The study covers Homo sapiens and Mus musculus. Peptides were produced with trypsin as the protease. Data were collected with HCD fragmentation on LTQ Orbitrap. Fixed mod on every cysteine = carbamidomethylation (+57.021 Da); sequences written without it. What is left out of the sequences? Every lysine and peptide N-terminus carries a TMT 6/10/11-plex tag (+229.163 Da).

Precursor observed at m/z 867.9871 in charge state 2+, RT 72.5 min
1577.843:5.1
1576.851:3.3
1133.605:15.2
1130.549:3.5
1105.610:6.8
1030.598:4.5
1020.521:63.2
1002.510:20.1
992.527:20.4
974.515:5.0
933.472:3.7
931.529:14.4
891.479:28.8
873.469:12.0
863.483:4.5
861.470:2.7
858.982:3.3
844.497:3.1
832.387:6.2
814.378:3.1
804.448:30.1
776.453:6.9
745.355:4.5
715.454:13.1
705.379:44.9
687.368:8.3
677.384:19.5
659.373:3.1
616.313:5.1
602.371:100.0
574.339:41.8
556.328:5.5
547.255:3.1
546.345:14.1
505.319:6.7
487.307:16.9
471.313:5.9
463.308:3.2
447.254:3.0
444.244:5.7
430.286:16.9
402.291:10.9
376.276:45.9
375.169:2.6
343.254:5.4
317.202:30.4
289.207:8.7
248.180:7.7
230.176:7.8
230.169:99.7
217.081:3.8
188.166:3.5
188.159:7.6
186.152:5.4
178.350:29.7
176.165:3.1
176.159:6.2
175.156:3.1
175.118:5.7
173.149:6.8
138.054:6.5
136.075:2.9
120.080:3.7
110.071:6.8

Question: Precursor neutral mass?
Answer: (m/z − 1.00728) × 2 = 1733.960 Da.

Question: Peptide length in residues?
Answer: 12 amino acid residues.

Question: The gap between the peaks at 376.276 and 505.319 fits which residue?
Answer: A gap of 129.043 fits glutamate (E), residue mass 129.043.

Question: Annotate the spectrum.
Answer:
internal SE	217.08
whole tag	230.17
a1	289.21
b1	317.20
internal GSMV	375.17
y1	376.28
a2	402.29
b2	430.29
b3	487.31
y2	505.32
a4	546.35
b4-H2O	556.33
b4	574.34
y3	602.37
a5	677.38
b5-H2O	687.37
b5	705.38
y4	715.45
a6	776.45
b6	804.45
y5	844.50
parent-H2O++	858.98
a7	863.48
b7-H2O	873.47
b7	891.48
y6	931.53
a8	992.53
b8-H2O	1002.51
b8	1020.52
y7	1030.60
a9	1105.61
b9	1133.61

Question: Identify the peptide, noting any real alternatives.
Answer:
#1 SLGSMVSEIPEK | secure, 99%